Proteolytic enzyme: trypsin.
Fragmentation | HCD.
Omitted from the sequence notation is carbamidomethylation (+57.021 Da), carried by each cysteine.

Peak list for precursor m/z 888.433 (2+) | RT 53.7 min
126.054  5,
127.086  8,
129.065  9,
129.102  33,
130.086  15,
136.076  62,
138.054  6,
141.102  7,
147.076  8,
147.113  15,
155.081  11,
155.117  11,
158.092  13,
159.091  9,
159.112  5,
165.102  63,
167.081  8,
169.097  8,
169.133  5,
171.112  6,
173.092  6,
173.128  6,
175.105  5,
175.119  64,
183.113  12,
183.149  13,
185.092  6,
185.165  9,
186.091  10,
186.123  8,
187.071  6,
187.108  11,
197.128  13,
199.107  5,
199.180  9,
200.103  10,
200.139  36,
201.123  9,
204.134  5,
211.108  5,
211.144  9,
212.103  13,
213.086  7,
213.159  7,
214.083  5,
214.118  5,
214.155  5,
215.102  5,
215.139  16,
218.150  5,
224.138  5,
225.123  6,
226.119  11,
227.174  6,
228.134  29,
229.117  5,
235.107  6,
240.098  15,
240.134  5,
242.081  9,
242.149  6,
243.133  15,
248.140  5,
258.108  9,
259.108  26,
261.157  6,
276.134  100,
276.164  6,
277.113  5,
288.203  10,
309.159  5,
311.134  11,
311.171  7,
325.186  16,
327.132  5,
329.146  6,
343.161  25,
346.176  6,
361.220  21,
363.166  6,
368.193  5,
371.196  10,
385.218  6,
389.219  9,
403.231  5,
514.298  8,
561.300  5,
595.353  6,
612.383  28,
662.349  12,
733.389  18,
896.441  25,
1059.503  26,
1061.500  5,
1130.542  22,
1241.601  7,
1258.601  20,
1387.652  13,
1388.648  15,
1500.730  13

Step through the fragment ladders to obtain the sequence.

The precursor has m/z 888.433 and charge 2+, which gives a neutral mass of 1774.851 Da.

From the C-terminus, the y series, with water plus one proton (19.018) as its origin:
y1 175.119: +156.101 = R
y3 361.220: +186.101 = perhaps S + V (order unknown)
y5 561.300: +200.080 = perhaps A + E (order unknown)
y6 662.349: +101.049 = T
y7 733.389: +71.040 = A
y8 896.441: +163.052 = Y
y9 1059.503: +163.062 = Y
y10 1130.542: +71.039 = A
y11 1258.601: +128.059 = Q
y12 1387.652: +129.051 = E
y13 1500.730: +113.078 = L/I
Mass difference, last y ion to MH+: 275.13 = perhaps F + Q, or K + M(+15.99) (order unknown)

b series (read from the N-terminus; start 1.007, a proton):
b2 276.134: +275.127 = perhaps F + Q, or K + M(+15.99) (order unknown)
b3 389.219: +113.085 = L/I

From these steps alone: [275.127]LEQAYYAT[200.080][186.101]R. Read L as L or I.

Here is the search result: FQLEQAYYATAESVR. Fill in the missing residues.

FQ accounts for the 275.127 gap (calc. 275.127).
AE accounts for the 200.080 gap (calc. 200.080).
SV accounts for the 186.101 gap (calc. 186.100).
The peptide's calculated mass is 1774.853 Da.

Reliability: 99%
Interpreted peaks: imm Y (136.076), y1-NH3 (158.092), y1 (175.119), a2 (248.140), b2-NH3 (259.108), b2 (276.134), EQA-H2O internal (311.134), EQA internal (329.146), y3 (361.220), QAY internal (363.166), b3 (389.219), y5 (561.300), y6 (662.349), y7 (733.389), y8 (896.441), y9 (1059.503), y10 (1130.542), y11-NH3 (1241.601), y11 (1258.601), y12 (1387.652), y12 isotope (1388.648), y13 (1500.730)